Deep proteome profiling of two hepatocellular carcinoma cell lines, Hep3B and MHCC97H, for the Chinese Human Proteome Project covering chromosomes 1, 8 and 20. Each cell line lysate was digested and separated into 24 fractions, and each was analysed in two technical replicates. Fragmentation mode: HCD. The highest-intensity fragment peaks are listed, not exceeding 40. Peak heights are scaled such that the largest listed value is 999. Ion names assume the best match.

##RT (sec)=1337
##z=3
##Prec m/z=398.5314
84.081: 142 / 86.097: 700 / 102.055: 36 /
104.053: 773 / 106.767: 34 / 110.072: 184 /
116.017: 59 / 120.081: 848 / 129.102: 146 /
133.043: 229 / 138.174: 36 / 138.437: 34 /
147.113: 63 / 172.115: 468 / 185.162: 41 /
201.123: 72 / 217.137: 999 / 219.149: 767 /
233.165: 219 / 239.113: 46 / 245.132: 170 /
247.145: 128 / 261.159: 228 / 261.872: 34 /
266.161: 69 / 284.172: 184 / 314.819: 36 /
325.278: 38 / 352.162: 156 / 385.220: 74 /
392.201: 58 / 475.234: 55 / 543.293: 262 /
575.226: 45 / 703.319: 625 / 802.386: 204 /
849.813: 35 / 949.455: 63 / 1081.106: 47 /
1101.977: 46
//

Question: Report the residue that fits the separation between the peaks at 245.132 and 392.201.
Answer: Peak-to-peak difference 147.069; matches phenylalanine (F), residue mass 147.068.

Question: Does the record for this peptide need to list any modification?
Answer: Yes, this peptide carries carbamidomethylation on C5.

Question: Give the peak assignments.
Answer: 147.11 [y1 +K], 284.17 [y2 +H], 385.22 [y3 +T], 543.29 [y5 +SA], 703.32 [y6 +C[Carbamidomethyl]], 352.16 [y6^2], 802.39 [y7 +V], 949.46 [y8 +F], 475.23 [y8^2], 245.13 [b2 +MI], 392.20 [b3 +F], 129.10 [y1-18], 266.16 [y2-18], 217.14 [a2], 219.15 [int(FV-28)], 233.17 [int(IF-28)], 239.11 [int(TH)], 247.15 [int(FV)], 261.16 [int(IF)], 84.08 [imm. K-17], 86.10 [imm. L/I], 104.05 [imm. M], 110.07 [imm. H], 120.08 [imm. F], 133.04 [imm. C(cam)]

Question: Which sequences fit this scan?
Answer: MIFVC[Carbamidomethyl]SATHK (99%)

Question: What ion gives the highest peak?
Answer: The peak at m/z 217.137 comes from a2, that is, the first 2 residues (MI), charge 1+, minus CO.

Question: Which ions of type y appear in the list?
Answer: y1, y2, y3, y5, y6, y7 and y8.

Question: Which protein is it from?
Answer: Splicing factor 3B subunit 3 (SF3B3, Q15393), residues 285 to 294.

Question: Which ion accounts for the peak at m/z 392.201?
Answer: m/z 392.201: b3, the first 3 residues (MIF), charge 1+.